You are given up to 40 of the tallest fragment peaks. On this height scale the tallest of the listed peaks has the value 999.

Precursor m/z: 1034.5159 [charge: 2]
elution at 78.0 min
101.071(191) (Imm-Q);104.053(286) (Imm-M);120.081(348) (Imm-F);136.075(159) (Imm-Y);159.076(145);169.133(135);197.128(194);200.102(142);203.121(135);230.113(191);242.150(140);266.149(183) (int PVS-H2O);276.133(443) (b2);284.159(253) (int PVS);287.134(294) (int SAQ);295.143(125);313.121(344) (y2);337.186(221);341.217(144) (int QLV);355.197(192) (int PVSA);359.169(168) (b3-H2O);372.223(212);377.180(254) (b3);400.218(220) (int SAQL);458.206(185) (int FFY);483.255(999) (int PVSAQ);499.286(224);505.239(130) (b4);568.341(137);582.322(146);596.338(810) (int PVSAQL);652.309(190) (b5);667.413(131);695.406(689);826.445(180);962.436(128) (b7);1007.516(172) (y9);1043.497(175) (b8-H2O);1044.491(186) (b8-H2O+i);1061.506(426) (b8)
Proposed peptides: {"FQTQFFYVPVSAQLVMY": "90%"}
Modifications: none
Chemical formula: C101H142N20O25S
Calculated mass: 2067.0176 Da
Explained intensity: 69%
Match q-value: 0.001
Specificity: one end was not made by the enzyme

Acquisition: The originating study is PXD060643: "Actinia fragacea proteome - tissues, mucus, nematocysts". Source species: Actinia fragacea. Experimental condition: material: nematocysts; extract: SDT buffer protein extract, trypsin digest. Cleaved with trypsin. Spectrometer: Q Exactive HF.